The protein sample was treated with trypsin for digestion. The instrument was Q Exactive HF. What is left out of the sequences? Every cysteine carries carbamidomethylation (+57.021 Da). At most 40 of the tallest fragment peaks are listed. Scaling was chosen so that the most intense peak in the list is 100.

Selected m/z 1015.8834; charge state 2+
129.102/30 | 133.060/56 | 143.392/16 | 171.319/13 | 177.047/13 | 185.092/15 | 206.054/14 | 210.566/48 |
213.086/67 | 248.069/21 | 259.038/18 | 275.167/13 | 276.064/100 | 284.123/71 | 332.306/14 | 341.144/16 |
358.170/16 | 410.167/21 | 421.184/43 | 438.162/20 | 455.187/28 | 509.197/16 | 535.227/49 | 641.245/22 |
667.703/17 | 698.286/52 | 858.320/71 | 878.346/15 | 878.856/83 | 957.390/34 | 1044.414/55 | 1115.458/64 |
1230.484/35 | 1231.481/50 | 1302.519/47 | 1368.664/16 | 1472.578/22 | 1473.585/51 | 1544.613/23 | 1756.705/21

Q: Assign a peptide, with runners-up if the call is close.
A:
  DCPDAGNADASVCYNCNK: almost certain

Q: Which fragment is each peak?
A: 421.184 (y3), 535.227 (y4), 698.286 (y5), 858.320 (y6), 957.390 (y7), 1044.414 (y8), 1115.458 (y9), 1230.484 (y10), 1472.578 (y13), 878.346 (y16^2), 276.064 (b2), 129.102 (y1-18), 248.069 (a2), 185.092 (int. PD-28), 213.086 (int. PD), 284.123 (int. PDA), 341.144 (int. PDAG), 455.187 (int. PDAGN), 1231.481 (y10 iso1)